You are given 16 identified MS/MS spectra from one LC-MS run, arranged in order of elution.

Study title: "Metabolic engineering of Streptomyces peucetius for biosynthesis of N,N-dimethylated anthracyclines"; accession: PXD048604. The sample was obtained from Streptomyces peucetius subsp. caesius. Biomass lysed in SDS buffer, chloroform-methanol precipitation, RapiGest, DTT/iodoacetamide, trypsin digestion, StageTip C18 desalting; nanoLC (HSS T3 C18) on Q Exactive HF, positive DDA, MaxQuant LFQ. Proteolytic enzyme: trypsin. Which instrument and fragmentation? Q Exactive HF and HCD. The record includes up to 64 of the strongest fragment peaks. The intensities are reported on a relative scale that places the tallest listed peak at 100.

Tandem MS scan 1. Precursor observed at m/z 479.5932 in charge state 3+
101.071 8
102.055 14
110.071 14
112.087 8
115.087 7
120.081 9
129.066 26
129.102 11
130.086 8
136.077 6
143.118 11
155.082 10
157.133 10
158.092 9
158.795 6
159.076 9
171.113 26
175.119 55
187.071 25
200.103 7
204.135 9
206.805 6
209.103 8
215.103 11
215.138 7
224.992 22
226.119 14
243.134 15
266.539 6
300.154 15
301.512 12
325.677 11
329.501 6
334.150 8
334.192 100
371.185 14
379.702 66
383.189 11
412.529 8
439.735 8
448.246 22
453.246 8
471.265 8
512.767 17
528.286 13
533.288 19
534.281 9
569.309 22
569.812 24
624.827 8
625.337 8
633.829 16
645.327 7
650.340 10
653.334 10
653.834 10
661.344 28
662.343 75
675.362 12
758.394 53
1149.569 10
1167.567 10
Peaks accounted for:
175.119  y1 +R
334.192  y5++
448.246  y7++ +ID
512.767  y8++ +E
569.309  y9++ +L
633.829  y10++ +E
662.343  y11++ +G
171.113  b2 +LG
300.154  b3 +E
158.092  y1-NH3
650.340  y5-NH3
325.677  y5-NH3++
383.189  y6-NH3++
439.735  y7-NH3++
624.827  y10-H2O++
653.334  y11-H2O++
653.834  y11-NH3++
143.118  a2
159.076  internal-GE-CO
187.071  internal-GE
209.103  internal-HA
215.138  internal-EL-CO
243.134  internal-EL
101.071  Q immonium
102.055  E immonium
110.071  H immonium
112.087  R-NH3 immonium
569.812  y9++ isotope
Proposed peptides:
1) LGELEIDHAQRR (prob. 99%)
PTMs: none
Chemical formula: C60H101N21O20
Bonds covered: 7 of 11
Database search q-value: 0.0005
Order not shown by the fragments: I6-D7, H8-R11
Further peaks fit a co-eluting peptide: AGAPQNLMR (2+), giving b2 129.066, b3 200.103, y4 533.288, y5 661.344, y6 758.394

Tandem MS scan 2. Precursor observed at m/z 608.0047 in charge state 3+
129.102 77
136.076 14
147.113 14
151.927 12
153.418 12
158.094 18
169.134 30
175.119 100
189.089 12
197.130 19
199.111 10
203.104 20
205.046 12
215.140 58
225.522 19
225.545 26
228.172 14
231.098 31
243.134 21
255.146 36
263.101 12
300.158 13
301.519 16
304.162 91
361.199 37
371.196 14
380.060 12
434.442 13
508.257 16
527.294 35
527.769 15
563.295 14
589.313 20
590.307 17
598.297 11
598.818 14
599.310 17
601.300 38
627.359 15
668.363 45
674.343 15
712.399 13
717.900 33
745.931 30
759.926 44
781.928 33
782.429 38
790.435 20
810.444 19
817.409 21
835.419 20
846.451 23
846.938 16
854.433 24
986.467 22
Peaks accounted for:
175.119  y1 +R
304.162  y2 +E
601.300  y5 +PAE
790.435  y15++
527.294  y15+++
243.134  b2 +LE
300.158  b3 +G
371.196  b4 +A
759.926  b15++
158.094  y1-NH3
668.363  y12-NH3++
717.900  y13-NH3++
781.928  y15-NH3++
846.451  y16-NH3++
215.140  a2
782.429  y15-NH3++ isotope
Proposed peptides:
1) LEGAVAARPSLRPAEER (prob. 90%)
PTMs: none
Chemical formula: C77H132N26O25
Bonds covered: 6 of 16
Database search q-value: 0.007
Order not shown by the fragments: L1-E2, V5-R12, P13-E15

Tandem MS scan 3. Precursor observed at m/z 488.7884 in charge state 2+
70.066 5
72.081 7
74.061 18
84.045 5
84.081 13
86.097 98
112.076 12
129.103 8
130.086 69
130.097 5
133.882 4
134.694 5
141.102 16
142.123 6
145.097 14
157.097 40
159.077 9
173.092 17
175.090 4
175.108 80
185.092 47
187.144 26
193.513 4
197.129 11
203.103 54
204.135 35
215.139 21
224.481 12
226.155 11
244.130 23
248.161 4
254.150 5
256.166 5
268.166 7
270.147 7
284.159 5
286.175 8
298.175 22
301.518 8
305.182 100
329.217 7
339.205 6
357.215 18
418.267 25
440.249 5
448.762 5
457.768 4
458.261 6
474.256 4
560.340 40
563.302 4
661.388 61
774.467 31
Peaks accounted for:
661.388  y7
774.467  y8 +I
203.103  b2 +TT
458.261  b5 +IAA
129.103  y1-H2O
130.086  y1-NH3
329.217  y3-H2O
185.092  b2-H2O
298.175  b3-H2O
440.249  b5-H2O
74.061  a1
175.108  a2
145.097  internal-AT-CO
173.092  internal-AT
187.144  internal-TI-CO
197.129  internal-TI-H2O
215.139  internal-TI
244.130  internal-AAT
256.166  internal-IAA
268.166  internal-TIA-H2O
286.175  internal-TIA
357.215  internal-TIAA
84.081  K-NH3 immonium
86.097  L/I immonium
Proposed peptides:
1) TTIAAATISK (prob. 90%)
PTMs: none
Chemical formula: C42H77N11O15
Bonds covered: 3 of 9
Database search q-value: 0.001
Order not shown by the fragments: A6-K10

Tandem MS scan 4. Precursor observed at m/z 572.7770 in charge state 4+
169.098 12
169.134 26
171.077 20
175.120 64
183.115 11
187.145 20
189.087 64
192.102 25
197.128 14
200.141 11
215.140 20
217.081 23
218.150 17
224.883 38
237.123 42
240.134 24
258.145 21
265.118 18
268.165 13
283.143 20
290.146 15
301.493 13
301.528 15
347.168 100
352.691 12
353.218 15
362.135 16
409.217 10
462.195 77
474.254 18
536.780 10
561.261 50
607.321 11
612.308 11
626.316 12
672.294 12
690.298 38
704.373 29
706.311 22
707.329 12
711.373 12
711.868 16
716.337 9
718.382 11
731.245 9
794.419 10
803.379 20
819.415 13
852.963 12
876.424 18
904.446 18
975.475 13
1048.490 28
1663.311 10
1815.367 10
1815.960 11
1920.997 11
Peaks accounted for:
175.120  y1 +R
290.146  y2 +D
347.168  y3 +G
462.195  y4 +D
561.261  y5 +V
690.298  y6 +E
803.379  y7 +I
904.446  y8 +T
1048.490  y10 +GS
217.081  b2 +DT
672.294  y6-H2O
362.135  b3-H2O
189.087  a2
187.145  internal-TL-CO
197.128  internal-TL-H2O
215.140  internal-TL
237.123  internal-TY-CO
265.118  internal-TY
409.217  internal-GTLH
Proposed peptides:
1) DTYTGTLHTLHGSTIEVDGDR (prob. 99%)
PTMs: none
Chemical formula: C96H150N28O37
Bonds covered: 10 of 20
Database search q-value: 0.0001
Order not shown by the fragments: D1-T2, Y3-H11, G12-S13

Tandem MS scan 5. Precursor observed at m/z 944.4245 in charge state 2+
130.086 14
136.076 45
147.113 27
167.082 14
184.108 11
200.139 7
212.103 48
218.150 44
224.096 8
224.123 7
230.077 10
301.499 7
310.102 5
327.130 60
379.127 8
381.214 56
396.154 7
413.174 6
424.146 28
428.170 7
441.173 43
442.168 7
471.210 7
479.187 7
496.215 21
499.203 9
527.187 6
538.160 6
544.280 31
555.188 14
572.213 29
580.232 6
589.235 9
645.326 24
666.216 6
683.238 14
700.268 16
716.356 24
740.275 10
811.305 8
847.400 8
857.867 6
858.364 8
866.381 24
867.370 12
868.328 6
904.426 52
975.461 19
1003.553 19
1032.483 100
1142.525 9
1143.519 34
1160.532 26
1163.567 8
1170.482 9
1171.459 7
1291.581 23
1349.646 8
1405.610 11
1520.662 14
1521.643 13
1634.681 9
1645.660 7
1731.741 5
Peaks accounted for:
147.113  y1 +K
218.150  y2 +A
381.214  y3 +Y
544.280  y4 +Y
645.326  y5 +T
716.356  y6 +A
847.400  y7 +M
904.426  y8 +G
975.461  y9 +A
1032.483  y10 +G
1160.532  y11 +Q
1291.581  y12 +M
1405.610  y13 +N
1520.662  y14 +D
1634.681  y15 +N
1731.741  y16 +P
866.381  y16++
130.086  y1-NH3
200.139  y2-H2O
1142.525  y11-H2O
1143.519  y11-NH3
857.867  y16-NH3++
580.232  b6-NH3
184.108  internal-PN-CO
212.103  internal-PN
230.077  internal-ND
327.130  internal-PND
441.173  internal-PNDN
572.213  internal-PNDNM
700.268  internal-PNDNMQ
136.076  Y immonium
858.364  y16-NH3++ isotope
Proposed peptides:
1) GVPNDNMQGAGMATYYAK (prob. 99%)
PTMs: none
Chemical formula: C80H122N22O27S2
Bonds covered: 16 of 17
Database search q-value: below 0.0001
Order not shown by the fragments: G1-V2

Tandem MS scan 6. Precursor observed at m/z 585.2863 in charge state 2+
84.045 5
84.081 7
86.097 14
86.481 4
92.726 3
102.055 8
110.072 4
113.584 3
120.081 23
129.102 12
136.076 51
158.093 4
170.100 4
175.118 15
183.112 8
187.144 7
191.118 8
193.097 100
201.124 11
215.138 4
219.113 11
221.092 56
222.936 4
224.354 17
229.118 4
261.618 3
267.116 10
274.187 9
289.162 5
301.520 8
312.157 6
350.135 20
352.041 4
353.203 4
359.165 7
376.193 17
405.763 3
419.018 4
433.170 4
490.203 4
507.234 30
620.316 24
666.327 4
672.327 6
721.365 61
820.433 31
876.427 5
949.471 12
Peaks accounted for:
175.118  y1 +R
289.162  y2 +N
376.193  y3 +S
507.234  y4 +M
620.316  y5 +L
721.365  y6 +T
820.433  y7 +V
949.471  y8 +E
221.092  b2 +GY
350.135  b3 +E
158.093  y1-NH3
359.165  y3-NH3
490.203  y4-NH3
193.097  a2
183.112  internal-VT-H2O
187.144  internal-TL-CO
201.124  internal-VT
215.138  internal-TL
229.118  internal-EV
84.045  E-H2O immonium
86.097  L/I immonium
102.055  E immonium
136.076  Y immonium
Proposed peptides:
1) GYEVTLMSNR (prob. 99%)
PTMs: none
Chemical formula: C49H80N14O17S
Bonds covered: 8 of 9
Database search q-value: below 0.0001
Order not shown by the fragments: G1-Y2

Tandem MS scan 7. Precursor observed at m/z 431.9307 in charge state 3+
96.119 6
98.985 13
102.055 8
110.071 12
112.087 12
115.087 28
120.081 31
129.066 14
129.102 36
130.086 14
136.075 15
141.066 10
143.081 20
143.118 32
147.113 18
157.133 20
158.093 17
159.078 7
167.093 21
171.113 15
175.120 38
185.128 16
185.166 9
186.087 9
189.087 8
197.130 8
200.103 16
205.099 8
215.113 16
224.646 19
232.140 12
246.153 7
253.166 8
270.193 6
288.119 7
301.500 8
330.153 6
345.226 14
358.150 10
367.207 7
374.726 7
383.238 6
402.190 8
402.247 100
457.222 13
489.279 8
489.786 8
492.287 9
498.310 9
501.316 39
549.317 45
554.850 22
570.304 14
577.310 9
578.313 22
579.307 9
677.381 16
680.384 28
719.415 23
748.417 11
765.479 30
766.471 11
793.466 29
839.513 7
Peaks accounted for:
175.120  y1 +R
232.140  y2 +G
345.226  y3 +L
402.247  y4 +G
501.316  y5 +V
839.513  y9
498.310  y10++ +R
554.850  y11++ +L
186.087  b2 +GQ
680.384  b7
793.466  b8 +L
215.113  y2-NH3
158.093  a2
765.479  a8
112.087  R-NH3 immonium
Proposed peptides:
1) GQLRPAGLVGLGR (prob. 99%)
PTMs: none
Chemical formula: C56H100N20O15
Bonds covered: 9 of 12
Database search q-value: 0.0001
Order not shown by the fragments: G1-Q2, P5-G7

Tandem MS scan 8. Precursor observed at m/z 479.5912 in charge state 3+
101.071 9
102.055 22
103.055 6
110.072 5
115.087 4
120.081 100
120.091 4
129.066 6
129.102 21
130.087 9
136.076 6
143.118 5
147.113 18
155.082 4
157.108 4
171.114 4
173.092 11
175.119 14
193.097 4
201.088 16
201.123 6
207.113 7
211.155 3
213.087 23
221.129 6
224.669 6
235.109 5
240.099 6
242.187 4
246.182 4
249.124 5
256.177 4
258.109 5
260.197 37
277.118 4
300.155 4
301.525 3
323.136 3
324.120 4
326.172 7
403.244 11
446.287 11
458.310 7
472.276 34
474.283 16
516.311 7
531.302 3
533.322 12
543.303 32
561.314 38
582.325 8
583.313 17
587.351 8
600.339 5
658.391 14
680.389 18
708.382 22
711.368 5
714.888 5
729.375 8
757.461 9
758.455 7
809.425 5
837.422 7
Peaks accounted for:
147.113  y1 +K
260.197  y2 +L
472.276  y4 +PD
600.339  y5 +Q
729.375  y6 +E
256.177  b2 +RV
403.244  b3 +F
474.283  b4 +A
561.314  b5 +S
708.382  b6 +F
837.422  b7 +E
129.102  y1-H2O
130.087  y1-NH3
242.187  y2-H2O
582.325  y5-H2O
583.313  y5-NH3
711.368  y6-H2O
120.081  b2-NH3++
543.303  b5-H2O
446.287  a4
533.322  a5
680.389  a6
809.425  a7
207.113  internal-SF-CO
213.087  internal-PD
235.109  internal-SF
240.099  internal-EQ-H2O
249.124  internal-FE-CO
258.109  internal-EQ
277.118  internal-FE
326.172  internal-PDL
101.071  Q immonium
102.055  E immonium
Proposed peptides:
1) RVFASFEQPDLK (prob. 99%)
PTMs: none
Chemical formula: C66H101N17O19
Bonds covered: 9 of 11
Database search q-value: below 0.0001
Order not shown by the fragments: R1-V2, P9-D10

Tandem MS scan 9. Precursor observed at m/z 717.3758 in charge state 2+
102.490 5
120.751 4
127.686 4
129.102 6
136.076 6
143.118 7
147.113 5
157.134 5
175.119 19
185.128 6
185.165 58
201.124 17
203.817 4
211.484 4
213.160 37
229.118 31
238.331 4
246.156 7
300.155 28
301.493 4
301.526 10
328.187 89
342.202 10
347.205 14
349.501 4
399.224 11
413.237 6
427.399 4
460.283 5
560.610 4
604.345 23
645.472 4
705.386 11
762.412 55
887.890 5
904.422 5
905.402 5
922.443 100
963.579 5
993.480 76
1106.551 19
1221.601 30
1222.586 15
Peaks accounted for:
175.119  y1 +R
246.156  y2 +A
347.205  y3 +T
604.345  y6 +GSI
705.386  y7 +T
762.412  y8 +G
922.443  y9 +C[+57.0215]
993.480  y10 +A
1221.601  y12 +DL
213.160  b2 +VL
328.187  b3 +D
185.165  a2
157.134  internal-LA-CO
185.128  internal-LA
201.124  internal-SI
229.118  internal-LD
300.155  internal-DLA
342.202  internal-LDL
413.237  internal-LDLA
Proposed peptides:
1) VLDLAC[+57.0215]GTGSITAR (prob. 99%)
PTMs: carbamidomethylation on C6
Chemical formula: C59H104N18O21S
Bonds covered: 10 of 13
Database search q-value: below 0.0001
Order not shown by the fragments: V1-L2, G9-I11

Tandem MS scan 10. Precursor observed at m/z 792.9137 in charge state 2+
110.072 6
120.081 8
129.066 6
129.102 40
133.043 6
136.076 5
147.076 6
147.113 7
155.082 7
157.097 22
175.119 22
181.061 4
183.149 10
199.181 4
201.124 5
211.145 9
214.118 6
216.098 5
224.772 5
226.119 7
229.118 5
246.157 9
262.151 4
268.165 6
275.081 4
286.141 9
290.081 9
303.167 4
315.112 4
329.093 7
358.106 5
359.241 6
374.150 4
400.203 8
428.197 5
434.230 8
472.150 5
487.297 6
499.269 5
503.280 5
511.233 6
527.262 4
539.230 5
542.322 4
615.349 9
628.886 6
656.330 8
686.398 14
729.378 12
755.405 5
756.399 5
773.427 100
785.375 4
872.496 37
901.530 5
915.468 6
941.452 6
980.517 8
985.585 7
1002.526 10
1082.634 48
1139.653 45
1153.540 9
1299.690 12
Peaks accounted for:
175.119  y1 +R
246.157  y2 +A
359.241  y3 +L
487.297  y4 +Q
686.398  y6 +AQ
773.427  y7 +S
872.496  y8 +V
985.585  y9 +L
1082.634  y10 +P
1139.653  y11 +G
1299.690  y12 +C[+57.0215]
157.097  b2 +GV
286.141  b3 +E
756.399  y7-NH3
129.102  a2
155.082  internal-GP
183.149  internal-PL-CO
201.124  internal-VE-CO
211.145  internal-PL
229.118  internal-VE
268.165  internal-GPL
290.081  internal-EC[+57.0215]
315.112  internal-C[+57.0215]GP
428.197  internal-C[+57.0215]GPL
133.043  C(cam) immonium
Proposed peptides:
1) GVEC[+57.0215]GPLVSAQQLAR (prob. 99%)
PTMs: carbamidomethylation on C4
Chemical formula: C66H113N21O22S
Bonds covered: 12 of 14
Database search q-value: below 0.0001
Order not shown by the fragments: G1-V2, A10-Q11

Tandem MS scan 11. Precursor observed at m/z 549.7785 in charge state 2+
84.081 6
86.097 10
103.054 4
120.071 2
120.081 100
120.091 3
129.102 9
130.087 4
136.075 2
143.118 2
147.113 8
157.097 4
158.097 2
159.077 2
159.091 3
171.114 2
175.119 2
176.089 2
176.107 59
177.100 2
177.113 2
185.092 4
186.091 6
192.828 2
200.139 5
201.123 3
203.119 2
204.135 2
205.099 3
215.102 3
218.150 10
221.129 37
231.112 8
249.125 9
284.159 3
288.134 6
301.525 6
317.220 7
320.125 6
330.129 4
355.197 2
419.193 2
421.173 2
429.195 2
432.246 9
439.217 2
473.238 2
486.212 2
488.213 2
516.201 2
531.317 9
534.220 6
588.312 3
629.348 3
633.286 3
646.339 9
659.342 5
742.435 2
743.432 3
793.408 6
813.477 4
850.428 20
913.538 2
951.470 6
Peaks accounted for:
147.113  y1 +K
218.150  y2 +A
317.220  y3 +V
432.246  y4 +D
531.317  y5 +V
646.339  y6 +D
793.408  y7 +F
850.428  y8 +G
951.470  y9 +T
249.125  b2 +FT
129.102  y1-H2O
130.087  y1-NH3
200.139  y2-H2O
201.123  y2-NH3
231.112  b2-H2O
288.134  b3-H2O
221.129  a2
143.118  internal-VA-CO
159.077  internal-TG
171.114  internal-VA
205.099  internal-GF
215.102  internal-DV
320.125  internal-GFD
330.129  internal-DVD
419.193  internal-GFDV
421.173  internal-TGFD
429.195  internal-DVDV
84.081  K-NH3 immonium
120.081  F immonium
Proposed peptides:
1) FTGFDVDVAK (prob. 99%)
PTMs: none
Chemical formula: C51H75N11O16
Bonds covered: 9 of 9
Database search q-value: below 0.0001
Order not shown by the fragments: none

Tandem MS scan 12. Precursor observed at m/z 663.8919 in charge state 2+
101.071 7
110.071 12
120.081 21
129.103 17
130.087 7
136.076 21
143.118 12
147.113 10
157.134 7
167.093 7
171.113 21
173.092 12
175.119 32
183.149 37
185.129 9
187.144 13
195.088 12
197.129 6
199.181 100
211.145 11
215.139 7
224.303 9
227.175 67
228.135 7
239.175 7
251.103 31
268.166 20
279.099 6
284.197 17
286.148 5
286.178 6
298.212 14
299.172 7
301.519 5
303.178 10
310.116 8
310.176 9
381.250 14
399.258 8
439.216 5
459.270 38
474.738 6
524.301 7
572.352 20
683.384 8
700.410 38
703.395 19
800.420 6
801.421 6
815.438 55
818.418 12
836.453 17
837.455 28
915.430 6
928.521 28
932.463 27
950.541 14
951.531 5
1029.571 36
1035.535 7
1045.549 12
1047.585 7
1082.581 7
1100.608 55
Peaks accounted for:
175.119  y1 +R
303.178  y2 +Q
459.270  y4 +GV
572.352  y5 +L
700.410  y6 +Q
815.438  y7 +D
928.521  y8 +L
1029.571  y9 +T
1100.608  y10 +A
227.175  b2 +LL
298.212  b3 +A
399.258  b4 +T
286.148  y2-NH3
683.384  y6-NH3
381.250  b4-H2O
199.181  a2
143.118  internal-LG-CO
157.134  internal-LA-CO
171.113  internal-LG
173.092  internal-AT
185.129  internal-LA
187.144  internal-TL-CO
197.129  internal-TL-H2O
215.139  internal-TL
228.135  internal-VQ
268.166  internal-LAT-H2O
286.178  internal-LAT
299.172  internal-QLG
101.071  Q immonium
Proposed peptides:
1) LLATLDQLGVQR (prob. 99%)
PTMs: none
Chemical formula: C58H103N17O18
Bonds covered: 9 of 11
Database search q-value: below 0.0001
Order not shown by the fragments: G9-V10

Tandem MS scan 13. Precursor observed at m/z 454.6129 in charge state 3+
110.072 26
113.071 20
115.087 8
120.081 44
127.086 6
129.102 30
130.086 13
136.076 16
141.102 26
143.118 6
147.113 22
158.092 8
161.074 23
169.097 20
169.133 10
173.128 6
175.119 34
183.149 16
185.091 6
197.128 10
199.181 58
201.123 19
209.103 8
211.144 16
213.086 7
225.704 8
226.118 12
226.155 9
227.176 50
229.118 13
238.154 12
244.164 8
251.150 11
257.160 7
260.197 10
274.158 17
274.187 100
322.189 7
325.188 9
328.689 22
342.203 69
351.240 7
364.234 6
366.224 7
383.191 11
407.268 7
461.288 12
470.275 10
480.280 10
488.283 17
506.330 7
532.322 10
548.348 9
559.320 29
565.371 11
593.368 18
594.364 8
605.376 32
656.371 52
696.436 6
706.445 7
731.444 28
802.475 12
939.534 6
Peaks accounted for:
147.113  y1 +K
260.197  y2 +L
407.268  y3 +F
506.330  y4 +V
731.444  y6 +PQ
366.224  y6++
802.475  y7 +A
939.534  y8 +H
470.275  y8++
197.128  b2 +VP
129.102  y1-H2O
130.086  y1-NH3
169.133  a2
110.072  H immonium
120.081  F immonium
Proposed peptides:
1) VPLLHAPQVFLK (prob. 90%)
PTMs: none
Chemical formula: C67H108N16O14
Bonds covered: 8 of 11
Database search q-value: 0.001
Order not shown by the fragments: V1-P2, P7-Q8

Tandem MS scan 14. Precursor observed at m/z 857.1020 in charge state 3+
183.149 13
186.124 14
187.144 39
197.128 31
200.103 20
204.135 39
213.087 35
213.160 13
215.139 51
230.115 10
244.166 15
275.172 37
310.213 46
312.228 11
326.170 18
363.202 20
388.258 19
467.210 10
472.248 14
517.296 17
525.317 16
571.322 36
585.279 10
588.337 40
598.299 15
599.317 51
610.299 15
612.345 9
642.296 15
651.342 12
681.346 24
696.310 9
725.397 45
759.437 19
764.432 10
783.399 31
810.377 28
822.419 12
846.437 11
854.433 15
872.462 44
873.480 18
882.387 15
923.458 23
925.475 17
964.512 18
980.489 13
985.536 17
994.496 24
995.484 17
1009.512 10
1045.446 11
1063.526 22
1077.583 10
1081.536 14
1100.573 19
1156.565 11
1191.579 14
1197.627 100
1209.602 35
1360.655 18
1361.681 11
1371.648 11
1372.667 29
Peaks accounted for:
204.135  y2 +GK
275.172  y3 +A
388.258  y4 +I
517.296  y5 +E
588.337  y6 +A
725.397  y7 +H
363.202  y7++
872.462  y8 +F
985.536  y9 +I
1100.573  y10 +D
1197.627  y11 +P
599.317  y11++
215.139  b2 +LT
571.322  b5 +IWG
822.419  b7 +NH
980.489  b9 +SA
1081.536  b10 +T
1209.602  b11 +Q
1372.667  b12 +Y
186.124  y2-H2O
197.128  b2-H2O
310.213  b3-H2O
1063.526  b10-H2O
1191.579  b11-H2O
187.144  a2
213.087  internal-PD
230.115  internal-TQ
326.170  internal-PDI
610.299  internal-PDIFH
Proposed peptides:
1) LTIWGNHSATQYPDIFHAEIAGK (prob. 99%)
PTMs: none
Chemical formula: C118H173N31O34
Bonds covered: 16 of 22
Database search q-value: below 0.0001
Order not shown by the fragments: L1-T2, I3-G5, N6-H7, S8-A9, G22-K23

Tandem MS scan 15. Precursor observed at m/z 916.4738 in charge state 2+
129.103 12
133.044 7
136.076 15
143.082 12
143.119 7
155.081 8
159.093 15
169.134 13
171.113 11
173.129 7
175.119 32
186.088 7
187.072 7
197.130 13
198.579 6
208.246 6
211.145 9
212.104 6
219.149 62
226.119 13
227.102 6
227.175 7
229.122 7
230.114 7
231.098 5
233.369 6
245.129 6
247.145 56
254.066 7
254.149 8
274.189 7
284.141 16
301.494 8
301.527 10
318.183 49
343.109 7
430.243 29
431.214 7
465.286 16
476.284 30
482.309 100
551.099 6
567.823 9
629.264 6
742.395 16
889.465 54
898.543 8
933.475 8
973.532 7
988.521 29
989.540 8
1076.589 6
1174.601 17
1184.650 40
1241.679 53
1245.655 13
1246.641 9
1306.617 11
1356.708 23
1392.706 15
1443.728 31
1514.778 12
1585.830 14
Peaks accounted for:
175.119  y1 +R
430.243  y4 +PSA
973.532  y9
1174.601  y11 +SN
1245.655  y12 +A
1392.706  y13 +F
254.149  b3 +GVP
129.103  a2
159.093  W immonium
Proposed peptides:
1) GVPWFASNTDLTIPSAR (prob. 90%)
PTMs: none
Chemical formula: C83H126N22O25
Bonds covered: 7 of 16
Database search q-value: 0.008
Order not shown by the fragments: G1-P3, S7-N8, T9-I13, P14-A16

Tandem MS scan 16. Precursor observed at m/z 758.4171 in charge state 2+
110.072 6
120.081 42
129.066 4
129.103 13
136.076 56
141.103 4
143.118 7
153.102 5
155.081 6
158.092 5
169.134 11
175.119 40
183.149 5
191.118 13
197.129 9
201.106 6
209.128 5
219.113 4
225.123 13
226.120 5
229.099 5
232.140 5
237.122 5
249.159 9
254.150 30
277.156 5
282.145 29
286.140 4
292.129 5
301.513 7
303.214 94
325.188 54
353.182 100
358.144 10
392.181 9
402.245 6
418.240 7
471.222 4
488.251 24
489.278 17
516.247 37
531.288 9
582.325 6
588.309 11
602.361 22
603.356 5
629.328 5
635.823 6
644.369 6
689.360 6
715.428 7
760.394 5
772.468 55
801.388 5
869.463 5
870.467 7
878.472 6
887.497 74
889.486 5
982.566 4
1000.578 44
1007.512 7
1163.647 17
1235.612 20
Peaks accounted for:
175.119  y1 +R
303.214  y2 +K
418.240  y3 +D
489.278  y4 +A
602.361  y5 +I
772.468  y7 +GL
887.497  y8 +D
1000.578  y9 +L
1163.647  y10 +Y
582.325  y10++
225.123  b2 +[-17.0265]-QL
282.145  b3 +G
353.182  b4 +A
516.247  b5 +Y
629.328  b6 +L
158.092  y1-NH3
870.467  y8-NH3
982.566  y9-H2O
197.129  a2
254.150  a3
325.188  a4
488.251  a5
129.066  internal-GA
249.159  internal-YL-CO
277.156  internal-YL
286.140  internal-LDG
292.129  internal-GAY
392.181  internal-YLD
136.076  Y immonium
Proposed peptides:
1) [-17.0265]-QLGAYLDGLIADKR (prob. 99%)
PTMs: cyclisation to pyroglutamate on the N-terminus
Chemical formula: C68H110N18O21
Bonds covered: 11 of 13
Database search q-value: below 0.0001
Order not shown by the fragments: Q1-L2, G8-L9